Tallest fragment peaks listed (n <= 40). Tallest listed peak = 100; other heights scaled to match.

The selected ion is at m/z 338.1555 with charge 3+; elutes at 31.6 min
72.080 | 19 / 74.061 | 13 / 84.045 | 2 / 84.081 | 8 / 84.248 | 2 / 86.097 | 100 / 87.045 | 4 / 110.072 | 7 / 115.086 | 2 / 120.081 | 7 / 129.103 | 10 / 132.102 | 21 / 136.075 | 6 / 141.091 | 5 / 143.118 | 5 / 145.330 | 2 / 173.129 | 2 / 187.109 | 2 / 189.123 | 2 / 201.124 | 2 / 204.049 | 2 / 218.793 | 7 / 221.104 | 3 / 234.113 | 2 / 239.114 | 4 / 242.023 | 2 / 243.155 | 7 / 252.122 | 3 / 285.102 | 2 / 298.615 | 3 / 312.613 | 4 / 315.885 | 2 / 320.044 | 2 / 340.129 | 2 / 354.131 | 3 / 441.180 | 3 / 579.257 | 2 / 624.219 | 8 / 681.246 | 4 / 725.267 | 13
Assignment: M[+15.9949]HSDHTVGL [very strong, 98%]
Backbone bonds with an ion: 5 of 8 | Protein: 5' exonuclease Apollo (DCLRE1B, Q9H816) | Measured neutral mass: 1011.445 Da | Order not fixed by the main ion series: M1-H2, S3-H5
Annotated peaks:
| m/z | ion |
|---|---|
| 72.08 | imm. V |
| 74.06 | imm. T |
| 86.10 | imm. L/I |
| 110.07 | imm. H |
| 132.10 | y1 |
| 173.13 | internal TV-28 |
| 189.12 | y2 |
| 201.12 | internal TV |
| 221.10 | b2-64 |
| 239.11 | internal HT |
| 285.10 | b2 |
| 312.61 | b5^2 |
| 354.13 | b6-18^2 |
| 441.18 | b8^2 |
| 624.22 | b5 |
| 725.27 | b6 |

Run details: Source organism: Homo sapiens. Sample details: extract: MHC class I immunoprecipitated peptides. No protease was used to prepare these peptides. Mass spectrometer: orbitrap.